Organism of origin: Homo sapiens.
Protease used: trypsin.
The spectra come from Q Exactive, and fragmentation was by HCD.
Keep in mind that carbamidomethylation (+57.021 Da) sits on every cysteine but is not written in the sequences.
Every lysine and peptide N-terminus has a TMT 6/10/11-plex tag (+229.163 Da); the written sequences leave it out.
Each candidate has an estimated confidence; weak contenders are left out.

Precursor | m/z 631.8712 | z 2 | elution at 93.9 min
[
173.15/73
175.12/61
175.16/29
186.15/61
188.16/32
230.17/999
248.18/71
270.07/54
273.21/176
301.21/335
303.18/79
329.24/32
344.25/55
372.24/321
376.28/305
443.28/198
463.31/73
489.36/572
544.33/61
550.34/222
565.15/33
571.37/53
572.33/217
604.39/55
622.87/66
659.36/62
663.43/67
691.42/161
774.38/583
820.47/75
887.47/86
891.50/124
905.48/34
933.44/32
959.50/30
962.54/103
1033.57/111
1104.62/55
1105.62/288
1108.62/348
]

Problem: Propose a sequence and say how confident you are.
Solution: {"AAAESDLK": 0.99}

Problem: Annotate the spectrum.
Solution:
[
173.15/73 ?
175.12/61 ?
175.16/29 ?
186.15/61 ?
188.16/32 ?
230.17/999 whole tag
248.18/71 ?
270.07/54 ?
273.21/176 a1
301.21/335 b1
303.18/79 ?
329.24/32 ?
344.25/55 a2
372.24/321 b2
376.28/305 y1
443.28/198 b3
463.31/73 ?
489.36/572 y2
544.33/61 a4
550.34/222 ?
565.15/33 ?
571.37/53 ?
572.33/217 b4
604.39/55 y3
622.87/66 precursor-H2O²⁺
659.36/62 b5
663.43/67 ?
691.42/161 y4
774.38/583 b6
820.47/75 y5
887.47/86 b7
891.50/124 y6
905.48/34 ?
933.44/32 ?
959.50/30 ?
962.54/103 y7
1033.57/111 ?
1104.62/55 ?
1105.62/288 ?
1108.62/348 ?
]

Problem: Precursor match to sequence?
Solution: The mass error is -0.4 ppm, as the calculated m/z is 631.8715.

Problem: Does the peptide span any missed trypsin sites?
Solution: The peptide contains none.

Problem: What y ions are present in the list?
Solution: y1, y2, y3, y4, y5, y6 and y7.

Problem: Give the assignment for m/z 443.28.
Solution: At m/z 443.28 the ion is b3, which denotes the first 3 residues (AAA), charge 1+.